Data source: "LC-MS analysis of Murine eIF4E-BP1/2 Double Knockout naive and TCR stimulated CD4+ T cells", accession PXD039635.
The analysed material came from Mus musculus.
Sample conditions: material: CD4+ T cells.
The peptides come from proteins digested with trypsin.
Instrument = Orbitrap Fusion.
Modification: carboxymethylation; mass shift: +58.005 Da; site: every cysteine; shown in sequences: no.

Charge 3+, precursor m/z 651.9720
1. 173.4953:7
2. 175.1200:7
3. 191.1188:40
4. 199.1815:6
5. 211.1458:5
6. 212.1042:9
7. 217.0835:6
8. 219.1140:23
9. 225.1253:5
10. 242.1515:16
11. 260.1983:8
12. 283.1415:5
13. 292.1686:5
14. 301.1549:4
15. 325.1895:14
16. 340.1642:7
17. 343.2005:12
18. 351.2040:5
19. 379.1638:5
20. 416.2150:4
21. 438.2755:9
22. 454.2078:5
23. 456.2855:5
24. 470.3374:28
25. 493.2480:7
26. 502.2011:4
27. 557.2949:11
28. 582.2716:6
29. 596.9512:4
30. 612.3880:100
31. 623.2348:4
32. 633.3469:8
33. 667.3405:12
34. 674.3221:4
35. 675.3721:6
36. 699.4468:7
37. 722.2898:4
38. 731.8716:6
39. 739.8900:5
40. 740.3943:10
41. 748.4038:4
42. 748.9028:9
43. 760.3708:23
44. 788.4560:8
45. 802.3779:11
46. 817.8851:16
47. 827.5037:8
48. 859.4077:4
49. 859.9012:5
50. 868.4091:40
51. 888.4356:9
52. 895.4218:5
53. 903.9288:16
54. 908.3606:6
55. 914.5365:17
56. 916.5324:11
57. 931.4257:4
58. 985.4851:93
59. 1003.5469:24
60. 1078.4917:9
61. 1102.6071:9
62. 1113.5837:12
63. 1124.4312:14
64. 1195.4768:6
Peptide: FATDGEGYKPCDPQVIR (high, 99%)
Formula: C85H128N22O29S; Calculated monoisotopic mass: 1952.8938 Da; Precursor error: +0.2 ppm; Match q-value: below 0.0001; Protein: Spectrin beta chain, non-erythrocytic 1 (Sptbn1, Q62261); Position in protein: 594-610; Observed mass: 1952.894 Da; Residues whose order the peaks leave open: G5-E6, G7-Y8, C11-D12, P13-I16
Explained peaks:
612.3880: y5
985.4851: y8
191.1188: a2
868.4091: y15++
760.3708: y13++
219.1140: b2
817.8851: y14++
903.9288: y16++
325.1895: int. PQV
1113.5837: y9
667.3405: y11++
557.2949: y9++
438.2755: int. PQVI
888.4356: y7
493.2480: y8++
175.1200: y1
217.0835: int. TD
859.9012: y15-NH3++
292.1686: a3
895.4218: y16-NH3++
502.2011: int. KPCD
859.4077: y15-H2O++
Apparently also in the isolation window: IQTLPNQNQSQTQPLLK, charge 3, m/z 651.03; its peaks: b2 242.1515, y2 260.1983, b3 343.2005, b4 456.2855, y4 470.3374, y6 699.4468, y7 827.5037, y8 914.5365